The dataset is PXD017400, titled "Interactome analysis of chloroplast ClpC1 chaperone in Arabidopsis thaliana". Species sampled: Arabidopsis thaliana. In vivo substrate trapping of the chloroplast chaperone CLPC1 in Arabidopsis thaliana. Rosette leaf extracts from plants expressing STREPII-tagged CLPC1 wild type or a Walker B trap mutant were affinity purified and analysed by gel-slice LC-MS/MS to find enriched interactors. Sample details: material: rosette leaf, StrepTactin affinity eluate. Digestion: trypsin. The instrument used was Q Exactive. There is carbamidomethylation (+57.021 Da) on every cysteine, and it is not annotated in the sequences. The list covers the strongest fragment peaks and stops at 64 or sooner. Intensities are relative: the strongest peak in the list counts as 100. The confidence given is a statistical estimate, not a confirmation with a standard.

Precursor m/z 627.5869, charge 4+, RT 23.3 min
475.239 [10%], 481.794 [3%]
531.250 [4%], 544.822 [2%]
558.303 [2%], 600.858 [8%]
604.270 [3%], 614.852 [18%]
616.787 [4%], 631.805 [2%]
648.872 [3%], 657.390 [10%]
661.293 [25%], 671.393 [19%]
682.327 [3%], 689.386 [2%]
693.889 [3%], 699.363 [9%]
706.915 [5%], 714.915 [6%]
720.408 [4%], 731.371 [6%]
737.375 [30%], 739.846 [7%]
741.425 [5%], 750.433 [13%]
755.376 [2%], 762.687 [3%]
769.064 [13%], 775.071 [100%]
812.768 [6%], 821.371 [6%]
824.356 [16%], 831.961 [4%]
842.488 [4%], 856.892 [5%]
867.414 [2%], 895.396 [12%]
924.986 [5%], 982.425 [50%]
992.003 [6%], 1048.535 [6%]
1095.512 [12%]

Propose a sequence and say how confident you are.
  AILNLSLRHKEHISAYGEGNER | 99%

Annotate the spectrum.
604.270 (y(5)+), 616.787 (y(11)++), 661.293 (y(6)+), 699.363 (y(18)+++), 706.915 (b(12)++), 737.375 (y(19)+++), 775.071 (y(20)+++), 812.768 (y(21)+++), 824.356 (y(7)+), 842.488 (b(15)++), 895.396 (y(8)+), 982.425 (y(9)+), 992.003 (y(17)++), 1048.535 (y(18)++), 1095.512 (y(10)+)

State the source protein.
Glutamine synthetase, chloroplastic/mitochondrial (GLN2, Q43127), residues 327 to 348 (not unique: other genes encoding it, 2).

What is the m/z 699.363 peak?
m/z 699.363 is assigned as y(18)+++, that is, the last 18 residues (LSLRHKEHISAYGEGNER), charge 3+.

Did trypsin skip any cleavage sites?
Count: 2. Location: after R8 and K10.